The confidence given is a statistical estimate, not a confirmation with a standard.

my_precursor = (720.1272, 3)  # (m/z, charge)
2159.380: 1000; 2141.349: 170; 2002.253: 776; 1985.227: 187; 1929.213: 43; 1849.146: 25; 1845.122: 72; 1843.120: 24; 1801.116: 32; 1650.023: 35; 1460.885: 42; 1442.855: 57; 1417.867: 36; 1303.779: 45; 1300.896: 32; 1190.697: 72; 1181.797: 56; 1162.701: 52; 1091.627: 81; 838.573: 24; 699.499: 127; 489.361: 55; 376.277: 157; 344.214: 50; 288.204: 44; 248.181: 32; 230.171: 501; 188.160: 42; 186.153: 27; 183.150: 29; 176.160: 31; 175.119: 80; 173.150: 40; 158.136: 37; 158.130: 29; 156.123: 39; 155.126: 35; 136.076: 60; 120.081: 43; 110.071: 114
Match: (+229.16)-NFK(+229.16)ENVIRPILK(+229.16)
Match probability: 0.99
Next best: none
Modified residues: a TMT 6/10/11-plex tag on the N-terminus, a TMT 6/10/11-plex tag on K3 and a TMT 6/10/11-plex tag on K12
Chemical formula: C92[13C]12H175N22[15N]3O23
Monoisotopic mass: 2157.3606 Da
Intensity explained: 30%
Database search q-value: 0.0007
Fragment ions:
230.171,intact tag
376.277,y1
699.499,y4
1091.627,b5
1190.697,b6
1442.855,b8-NH3
1181.797,y8
489.361,y2
1162.701,a6
344.214,b1
1303.779,b7
120.081,immonium F
838.573,y5-NH3

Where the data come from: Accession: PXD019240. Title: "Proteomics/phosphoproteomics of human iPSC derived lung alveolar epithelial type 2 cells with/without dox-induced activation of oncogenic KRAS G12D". Sample from Homo sapiens. Conditions of this sample: strain: iPSC line with NKX2-1 GFP and SFTPC tdTomato reporters; material: iPSC-derived alveolar epithelial type 2 cells; genotype: doxycycline-inducible KRAS G12D in AAVS1; extract: whole proteome; tmt mix: doxycycline vs vehicle. Protease: trypsin. These spectra were measured on Q Exactive HF-X. Note that fragments of known charge are reported as if singly charged.